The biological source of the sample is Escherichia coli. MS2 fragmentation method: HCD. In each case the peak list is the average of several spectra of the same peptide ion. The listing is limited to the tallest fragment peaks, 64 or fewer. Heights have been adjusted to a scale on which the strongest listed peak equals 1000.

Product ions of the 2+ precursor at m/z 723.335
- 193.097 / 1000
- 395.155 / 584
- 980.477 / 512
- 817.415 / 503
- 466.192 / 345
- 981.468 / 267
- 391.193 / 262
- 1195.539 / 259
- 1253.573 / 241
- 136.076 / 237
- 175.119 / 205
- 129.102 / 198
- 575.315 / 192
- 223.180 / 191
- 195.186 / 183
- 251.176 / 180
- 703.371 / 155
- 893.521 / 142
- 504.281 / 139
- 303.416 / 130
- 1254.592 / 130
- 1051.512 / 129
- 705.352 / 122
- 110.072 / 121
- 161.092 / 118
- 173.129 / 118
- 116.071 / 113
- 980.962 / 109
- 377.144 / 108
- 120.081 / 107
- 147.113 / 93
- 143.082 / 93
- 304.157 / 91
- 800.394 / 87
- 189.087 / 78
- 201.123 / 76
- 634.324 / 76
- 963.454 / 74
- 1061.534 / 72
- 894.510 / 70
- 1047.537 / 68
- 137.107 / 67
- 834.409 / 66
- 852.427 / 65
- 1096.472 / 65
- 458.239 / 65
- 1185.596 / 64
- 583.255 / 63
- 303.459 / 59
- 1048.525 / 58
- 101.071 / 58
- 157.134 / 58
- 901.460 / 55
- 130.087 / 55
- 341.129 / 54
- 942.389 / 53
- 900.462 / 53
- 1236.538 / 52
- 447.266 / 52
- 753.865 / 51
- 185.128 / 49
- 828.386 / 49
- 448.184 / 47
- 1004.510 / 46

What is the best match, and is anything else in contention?
IGSDAYNQALSER, carrying a sodium ion in place of a proton (+21.982 Da) at an undetermined site (near certain, 99%)

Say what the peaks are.
| m/z | ion |
|---|---|
| 101.071 | immonium Q |
| 136.076 | immonium Y |
| 157.134 | int AL-CO |
| 173.129 | int LS-CO |
| 175.119 | y(1) |
| 185.128 | int AL |
| 201.123 | int LS |
| 304.157 | y(2) |
| 377.144 | b(4)-H2O |
| 391.193 | y(3) |
| 395.155 | b(4) |
| 448.184 | b(5)-H2O |
| 466.192 | b(5) |
| 504.281 | y(4) |
| 575.315 | y(5) |
| 703.371 | y(6) |
| 800.394 | y(7)-NH3 |
| 817.415 | y(7) |
| 942.389 | b(9) |
| 963.454 | y(8)-NH3 |
| 980.477 | y(8) |
| 981.468 | y(8)+i |
| 1051.512 | y(9) |

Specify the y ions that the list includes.
y1, y2, y3, y4, y5, y6, y7, y8 and y9.